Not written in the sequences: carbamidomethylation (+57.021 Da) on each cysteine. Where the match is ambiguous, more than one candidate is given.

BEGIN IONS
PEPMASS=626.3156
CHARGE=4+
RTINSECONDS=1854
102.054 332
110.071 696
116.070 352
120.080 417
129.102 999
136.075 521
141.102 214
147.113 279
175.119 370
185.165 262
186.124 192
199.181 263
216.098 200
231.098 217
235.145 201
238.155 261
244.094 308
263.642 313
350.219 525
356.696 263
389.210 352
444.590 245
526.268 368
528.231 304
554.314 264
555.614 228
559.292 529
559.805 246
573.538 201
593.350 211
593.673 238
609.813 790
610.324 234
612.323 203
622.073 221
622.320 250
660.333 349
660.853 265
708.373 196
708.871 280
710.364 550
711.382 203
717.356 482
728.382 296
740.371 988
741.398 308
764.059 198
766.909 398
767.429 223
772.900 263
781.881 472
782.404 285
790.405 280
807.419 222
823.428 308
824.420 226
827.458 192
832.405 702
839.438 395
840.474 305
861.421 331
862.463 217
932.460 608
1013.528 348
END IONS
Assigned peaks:
175.12 y1+ +R
389.21 y3+ +VD
526.27 y4+ +H
263.64 y4++
861.42 y7+ +ATY
932.46 y8+ +A
559.29 y10++ +GK
609.81 y11++ +T
660.33 y12++ +T
717.36 y13++ +N
781.88 y14++ +E
832.41 y15++ +T
350.22 b3+ +VLH
612.32 b5+ +FD
740.37 b6+ +Q
839.44 b7+ +V
185.17 a2+
186.12 int GK
216.10 int NT
231.10 int TE
244.09 int DQ
102.05 E immonium
110.07 H immonium
120.08 F immonium
136.08 Y immonium
ID: VLHFDQVTENTTGKAATYHVDR
Confidence in the match: firm
Modifications: none
Error: +1.4 ppm
Explained intensity: 50%
Bond coverage: 14 of 21
Protein: Serpin B3 (SERPINB3, P29508)
Position in protein: 56-77
Taxon: Homo sapiens
Neutral mass: 2501.233 Da
Order not fixed by the main ion series: V1-H3, F4-D5, G13-K14, A16-Y18, V20-D21

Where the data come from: Sample source (organism): Homo sapiens. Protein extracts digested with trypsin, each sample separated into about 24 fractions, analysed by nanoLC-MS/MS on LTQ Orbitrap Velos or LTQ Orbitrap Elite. Digest: trypsin. Fragmentation technique: HCD.